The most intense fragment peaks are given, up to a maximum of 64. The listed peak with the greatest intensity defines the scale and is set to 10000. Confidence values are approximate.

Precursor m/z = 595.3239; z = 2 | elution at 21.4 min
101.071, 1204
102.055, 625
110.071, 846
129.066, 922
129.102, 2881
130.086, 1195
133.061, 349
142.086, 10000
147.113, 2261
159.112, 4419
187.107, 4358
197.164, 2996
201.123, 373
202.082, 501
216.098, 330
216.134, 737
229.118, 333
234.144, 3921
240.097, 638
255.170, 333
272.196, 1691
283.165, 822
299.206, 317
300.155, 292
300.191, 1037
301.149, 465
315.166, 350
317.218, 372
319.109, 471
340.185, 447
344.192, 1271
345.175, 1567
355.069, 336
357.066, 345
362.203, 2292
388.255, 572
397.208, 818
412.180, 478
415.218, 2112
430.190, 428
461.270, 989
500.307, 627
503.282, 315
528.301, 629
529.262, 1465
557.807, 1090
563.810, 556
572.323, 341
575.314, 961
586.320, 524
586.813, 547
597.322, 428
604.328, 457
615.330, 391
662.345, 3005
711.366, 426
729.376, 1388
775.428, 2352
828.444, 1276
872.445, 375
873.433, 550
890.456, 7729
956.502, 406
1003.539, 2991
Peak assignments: 147.113 is y1, 234.144 is y2, 362.203 is y3, 461.270 is y4, 575.314 is y5, 662.345 is y6, 775.428 is y7, 890.456 is y8, 1003.539 is y9, 300.191 is b2, 415.218 is b3, 528.301 is b4, 615.330 is b5, 729.376 is b6, 828.444 is b7, 956.502 is b8, 129.102 is y1-H2O, 130.086 is y1-NH3, 216.134 is y2-H2O, 344.192 is y3-H2O, 345.175 is y3-NH3, 872.445 is y8-H2O, 873.433 is y8-NH3, 283.165 is b2-NH3, 397.208 is b3-H2O, 597.322 is b5-H2O, 711.366 is b6-H2O, 159.112 is a1, 272.196 is a2, 500.307 is a4, 586.320 is precursor-H2O^2+, 586.813 is precursor-NH3^2+, 201.123 is int LS, 202.082 is int SN, 216.098 is int QS, 229.118 is int LD, 301.149 is int SNV, 315.166 is int LSN, 430.190 is int DLSN, 101.071 is Imm-Q
ID: K(cm)LDLSNVQSK, 75%
Precursor neutral mass: 1188.633 Da

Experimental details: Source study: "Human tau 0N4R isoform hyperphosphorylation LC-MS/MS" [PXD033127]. Origin (species): Homo sapiens. The sample: material: recombinant tau 0N4R protein; genotype: wild type tau; treatment: PKA then SAPK4 phosphorylation. Enzymatic digestion was performed using trypsin. Instrument: Q Exactive.